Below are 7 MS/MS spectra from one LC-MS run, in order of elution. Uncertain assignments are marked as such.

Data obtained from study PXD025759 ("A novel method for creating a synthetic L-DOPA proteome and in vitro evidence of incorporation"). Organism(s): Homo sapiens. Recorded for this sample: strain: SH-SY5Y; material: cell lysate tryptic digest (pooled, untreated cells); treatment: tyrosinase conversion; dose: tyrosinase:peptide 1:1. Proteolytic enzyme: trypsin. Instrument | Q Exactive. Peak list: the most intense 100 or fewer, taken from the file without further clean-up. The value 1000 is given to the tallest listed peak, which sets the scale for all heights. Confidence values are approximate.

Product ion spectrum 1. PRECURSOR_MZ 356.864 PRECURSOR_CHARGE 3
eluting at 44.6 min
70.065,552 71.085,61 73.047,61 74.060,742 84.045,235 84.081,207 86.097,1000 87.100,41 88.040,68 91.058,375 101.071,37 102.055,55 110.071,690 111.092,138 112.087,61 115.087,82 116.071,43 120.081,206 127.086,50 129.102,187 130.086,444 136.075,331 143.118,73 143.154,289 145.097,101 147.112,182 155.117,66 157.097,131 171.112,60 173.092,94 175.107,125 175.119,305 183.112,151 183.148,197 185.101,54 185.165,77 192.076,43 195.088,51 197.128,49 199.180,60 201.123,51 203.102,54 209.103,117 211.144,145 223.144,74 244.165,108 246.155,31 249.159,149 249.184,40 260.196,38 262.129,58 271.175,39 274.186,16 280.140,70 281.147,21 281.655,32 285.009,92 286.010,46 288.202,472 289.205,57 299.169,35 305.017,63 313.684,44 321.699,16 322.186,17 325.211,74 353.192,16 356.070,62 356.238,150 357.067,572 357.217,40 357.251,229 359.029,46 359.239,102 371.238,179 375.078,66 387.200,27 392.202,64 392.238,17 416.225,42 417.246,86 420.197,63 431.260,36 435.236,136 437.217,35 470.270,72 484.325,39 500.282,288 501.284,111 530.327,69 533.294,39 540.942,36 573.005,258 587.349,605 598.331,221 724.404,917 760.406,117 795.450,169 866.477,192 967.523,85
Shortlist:
- TTAAHGLELR [99%]
Labelled peaks:
74.06 → a1
84.05 → immonium E-H2O
86.10 → immonium L/I
87.10 → immonium L/I isotope
102.06 → immonium E
110.07 → immonium H
112.09 → immonium R-NH3
143.12 → int GL-CO
145.10 → int TA-CO
171.11 → int GL
173.09 → int TA
175.11 → a2
175.12 → y1
195.09 → int HG
203.10 → b2
209.10 → int AH
271.18 → y2-NH3
280.14 → int AAH
288.20 → y2
289.21 → y2 isotope
417.25 → y3
437.22 → int HGLE
530.33 → y4
587.35 → y5
724.40 → y6
795.45 → y7
866.48 → y8
967.52 → y9

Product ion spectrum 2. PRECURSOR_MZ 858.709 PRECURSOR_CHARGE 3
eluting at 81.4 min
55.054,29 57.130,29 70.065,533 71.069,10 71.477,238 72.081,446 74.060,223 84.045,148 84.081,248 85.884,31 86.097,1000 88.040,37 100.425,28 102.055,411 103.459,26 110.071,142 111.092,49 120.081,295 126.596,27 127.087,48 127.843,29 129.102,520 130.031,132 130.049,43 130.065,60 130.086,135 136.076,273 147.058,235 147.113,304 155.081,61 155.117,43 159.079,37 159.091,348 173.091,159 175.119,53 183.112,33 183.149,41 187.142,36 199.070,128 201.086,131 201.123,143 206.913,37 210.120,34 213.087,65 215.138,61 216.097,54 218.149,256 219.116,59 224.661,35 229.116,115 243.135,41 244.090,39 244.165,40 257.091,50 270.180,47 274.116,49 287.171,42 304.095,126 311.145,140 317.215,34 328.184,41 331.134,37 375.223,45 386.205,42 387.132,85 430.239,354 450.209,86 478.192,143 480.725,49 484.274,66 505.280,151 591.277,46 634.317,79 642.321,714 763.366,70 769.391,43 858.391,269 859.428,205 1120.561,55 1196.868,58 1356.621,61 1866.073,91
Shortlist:
- WSGFSGGAIEC(+71.04)ETAENTEEC(+71.04)IAK [80%]
Labelled peaks:
74.06 → y1 2+
84.05 → immonium E-H2O
84.08 → immonium K-NH3
86.10 → immonium L/I
102.06 → immonium E
120.08 → immonium F
129.10 → y1-H2O
130.09 → y1-NH3
147.11 → y1
159.09 → immonium W
201.12 → y2-NH3
218.15 → y2
274.12 → b2
331.13 → b3
480.73 → y8-H2O 2+
505.28 → y4
634.32 → y5
763.37 → y6

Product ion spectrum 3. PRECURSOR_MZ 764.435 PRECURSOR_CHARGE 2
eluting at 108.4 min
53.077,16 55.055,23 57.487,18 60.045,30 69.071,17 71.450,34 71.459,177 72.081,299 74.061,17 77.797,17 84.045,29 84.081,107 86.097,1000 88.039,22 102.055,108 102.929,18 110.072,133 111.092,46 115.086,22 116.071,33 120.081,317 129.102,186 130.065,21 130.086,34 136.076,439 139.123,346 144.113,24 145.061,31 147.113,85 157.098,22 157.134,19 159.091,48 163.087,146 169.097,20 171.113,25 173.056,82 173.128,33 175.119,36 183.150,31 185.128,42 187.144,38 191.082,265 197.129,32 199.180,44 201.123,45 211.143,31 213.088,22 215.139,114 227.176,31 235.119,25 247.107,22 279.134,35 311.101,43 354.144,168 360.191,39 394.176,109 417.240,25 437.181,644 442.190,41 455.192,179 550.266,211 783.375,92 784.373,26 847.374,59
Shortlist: unknown

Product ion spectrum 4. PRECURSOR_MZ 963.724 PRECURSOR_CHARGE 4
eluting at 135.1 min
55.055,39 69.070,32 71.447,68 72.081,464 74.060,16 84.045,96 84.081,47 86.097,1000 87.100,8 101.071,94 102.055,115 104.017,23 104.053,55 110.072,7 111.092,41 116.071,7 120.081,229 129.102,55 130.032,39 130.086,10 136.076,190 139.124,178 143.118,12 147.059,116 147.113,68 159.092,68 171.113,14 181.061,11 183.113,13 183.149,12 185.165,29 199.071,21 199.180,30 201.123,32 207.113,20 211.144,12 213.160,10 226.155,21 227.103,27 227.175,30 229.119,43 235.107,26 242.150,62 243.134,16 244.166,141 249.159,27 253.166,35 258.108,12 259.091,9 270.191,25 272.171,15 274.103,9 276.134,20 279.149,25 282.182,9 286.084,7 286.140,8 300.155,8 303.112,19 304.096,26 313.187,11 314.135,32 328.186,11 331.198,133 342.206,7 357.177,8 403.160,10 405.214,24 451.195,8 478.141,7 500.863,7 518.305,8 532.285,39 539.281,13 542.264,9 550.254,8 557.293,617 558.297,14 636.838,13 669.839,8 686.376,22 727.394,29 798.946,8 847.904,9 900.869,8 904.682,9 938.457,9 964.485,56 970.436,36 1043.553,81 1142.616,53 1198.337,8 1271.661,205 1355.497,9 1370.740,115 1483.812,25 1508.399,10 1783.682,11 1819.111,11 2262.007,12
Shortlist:
- IRPLGFTEEVEVILQYIC(+71.04)EC(+71.04)EC(+71.04)QSEGIPESPK [90%]
Labelled peaks:
72.08 → immonium V
74.06 → y1 2+
84.05 → immonium E-H2O
84.08 → immonium K-NH3
86.10 → immonium L/I
87.10 → immonium L/I isotope
101.07 → immonium Q
102.06 → immonium E
120.08 → immonium F
129.10 → y1-H2O
130.09 → y1-NH3
136.08 → immonium Y
143.12 → int LG-CO
147.11 → y1
171.11 → int LG
183.15 → int PL-CO
185.17 → int VI-CO
199.18 → int IL-CO
201.12 → int EV-CO
211.14 → int PL
213.16 → int VI
226.16 → y2-H2O
227.10 → int PE
227.18 → int IL
229.12 → int EV
242.15 → int LQ
244.17 → y2
253.17 → b2-NH3
259.09 → int EE
270.19 → b2
274.10 → int SEG
279.15 → y5 2+
286.08 → int C(+71.04)E-H2O
300.16 → int EGI
303.11 → int C(+71.04)Q
304.10 → int C(+71.04)E
313.19 → y3-H2O
314.14 → int PES
328.19 → int VEV
331.20 → y3
405.21 → int LQY
478.14 → int C(+71.04)EC(+71.04)
539.28 → y5-H2O
557.29 → y5
558.30 → y5 isotope
727.39 → y7
798.95 → b14 2+
1043.55 → b9
1142.62 → b10
1271.66 → b11
1370.74 → b12
1483.81 → b13

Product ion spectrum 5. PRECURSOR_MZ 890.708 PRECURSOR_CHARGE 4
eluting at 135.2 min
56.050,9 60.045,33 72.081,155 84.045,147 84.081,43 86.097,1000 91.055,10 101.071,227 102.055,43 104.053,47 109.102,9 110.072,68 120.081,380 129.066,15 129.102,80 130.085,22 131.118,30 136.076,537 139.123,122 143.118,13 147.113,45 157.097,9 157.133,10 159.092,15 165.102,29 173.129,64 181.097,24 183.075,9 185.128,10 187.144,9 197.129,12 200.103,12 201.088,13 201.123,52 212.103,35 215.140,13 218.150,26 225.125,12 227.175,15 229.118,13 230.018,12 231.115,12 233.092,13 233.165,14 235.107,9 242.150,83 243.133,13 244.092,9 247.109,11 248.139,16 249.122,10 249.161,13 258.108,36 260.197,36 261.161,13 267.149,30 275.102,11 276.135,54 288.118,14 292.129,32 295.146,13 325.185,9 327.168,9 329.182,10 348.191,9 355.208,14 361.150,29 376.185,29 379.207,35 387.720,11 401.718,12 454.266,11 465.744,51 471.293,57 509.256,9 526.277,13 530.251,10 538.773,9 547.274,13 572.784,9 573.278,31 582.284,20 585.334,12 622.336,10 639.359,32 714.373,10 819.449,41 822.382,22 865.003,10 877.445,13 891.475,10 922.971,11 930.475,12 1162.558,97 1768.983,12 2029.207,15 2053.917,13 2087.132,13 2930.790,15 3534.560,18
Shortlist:
- QIHFLYQYSLQFFLDIYHNVLYENPNLK [99%]
Labelled peaks:
60.05 → immonium S
72.08 → immonium V
84.05 → immonium E-H2O
84.08 → immonium K-NH3
86.10 → immonium L/I
101.07 → a1
102.06 → immonium E
110.07 → immonium H
120.08 → immonium F
129.10 → y1-H2O
130.09 → y1-NH3
136.08 → immonium Y
147.11 → y1
173.13 → int SL-CO
201.12 → int SL
212.10 → int NP
225.13 → b2-NH3
229.12 → int LD
233.17 → int FL-CO
242.15 → b2
244.09 → int EN
248.14 → int QF-CO
260.20 → y2
261.16 → int FL
267.15 → int FF-CO
276.14 → int QF
292.13 → int YQ
295.15 → int FF
325.19 → int PNL
329.18 → int SLQ
376.19 → int FLD
379.21 → b3
401.72 → b6 2+
454.27 → y4-NH3
465.74 → b7 2+
471.29 → y4
509.26 → b4-NH3
526.28 → b4
547.27 → b8 2+
582.28 → b9-NH3 2+
585.33 → y5
622.34 → b5-NH3
639.36 → b5
714.37 → y6
877.45 → y7
922.97 → y15 2+
930.48 → b7
1162.56 → b9-H2O

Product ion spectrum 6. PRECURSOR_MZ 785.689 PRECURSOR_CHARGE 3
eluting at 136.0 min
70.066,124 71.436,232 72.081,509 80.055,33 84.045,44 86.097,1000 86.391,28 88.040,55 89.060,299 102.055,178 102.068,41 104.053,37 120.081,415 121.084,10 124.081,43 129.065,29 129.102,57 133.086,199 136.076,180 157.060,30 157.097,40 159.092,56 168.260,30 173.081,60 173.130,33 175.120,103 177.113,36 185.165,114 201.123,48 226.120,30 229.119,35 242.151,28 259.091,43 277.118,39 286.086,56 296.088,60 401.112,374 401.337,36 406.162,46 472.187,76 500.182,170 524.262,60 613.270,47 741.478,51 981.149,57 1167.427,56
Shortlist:
- (-17.03)-QC(+71.04)DVLVEEFEEVIEDWYR [90%]
Labelled peaks:
72.08 → immonium V
84.05 → a1
86.10 → immonium L/I
88.04 → immonium D
102.06 → immonium E
120.08 → immonium F
121.08 → immonium F isotope
136.08 → immonium Y
159.09 → immonium W
175.12 → y1
201.12 → int VE-CO
229.12 → int VE
259.09 → int EE
277.12 → int EF
286.09 → b2
401.11 → b3
406.16 → int EEF
472.19 → a4
500.18 → b4
524.26 → y3
613.27 → b5

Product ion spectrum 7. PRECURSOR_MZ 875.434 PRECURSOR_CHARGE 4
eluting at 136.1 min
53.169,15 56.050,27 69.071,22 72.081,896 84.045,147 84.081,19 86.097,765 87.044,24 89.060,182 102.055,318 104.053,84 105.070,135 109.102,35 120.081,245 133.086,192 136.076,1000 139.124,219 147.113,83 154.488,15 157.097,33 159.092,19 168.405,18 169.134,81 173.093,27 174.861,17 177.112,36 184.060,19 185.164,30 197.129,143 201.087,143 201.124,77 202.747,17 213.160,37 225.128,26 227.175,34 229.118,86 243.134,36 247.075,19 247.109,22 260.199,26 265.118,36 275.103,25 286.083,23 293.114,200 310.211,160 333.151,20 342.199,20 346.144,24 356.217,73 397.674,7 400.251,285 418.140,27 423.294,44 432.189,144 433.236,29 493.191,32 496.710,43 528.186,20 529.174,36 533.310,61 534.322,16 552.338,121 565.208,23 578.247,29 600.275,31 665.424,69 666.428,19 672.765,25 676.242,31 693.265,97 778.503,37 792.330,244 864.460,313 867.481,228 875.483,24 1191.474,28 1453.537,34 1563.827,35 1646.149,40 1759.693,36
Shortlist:
- QC(+71.04)DQFVAEYEPVLIEILVEVMDPSFVC(+71.04)LK [90%]
Labelled peaks:
72.08 → immonium V
84.05 → immonium E-H2O
84.08 → immonium K-NH3
86.10 → immonium L/I
102.06 → immonium E
104.05 → immonium M
120.08 → immonium F
136.08 → immonium Y
147.11 → y1
169.13 → int PV-CO
173.09 → int AE-CO
185.16 → int VL-CO
197.13 → int PV
201.09 → int AE
201.12 → int VE-CO
213.16 → int VL
227.18 → int LI
229.12 → int VE
243.13 → int IE
247.08 → int MD
260.20 → y2
265.12 → int EY-CO
275.10 → int EY-H2O
286.08 → b2-NH3
293.11 → int EY
310.21 → int PVL
346.14 → int VMD
356.22 → int LIE
418.14 → b3
423.29 → int PVLI
493.19 → int AEYE
528.19 → b4-H2O
529.17 → b4-NH3
533.31 → y4
552.34 → int PVLIE
565.21 → int C(+71.04)DQF
665.42 → int PVLIEI
666.43 → int PVLIEI isotope
676.24 → b5-NH3
693.27 → b5
792.33 → b6
864.46 → y7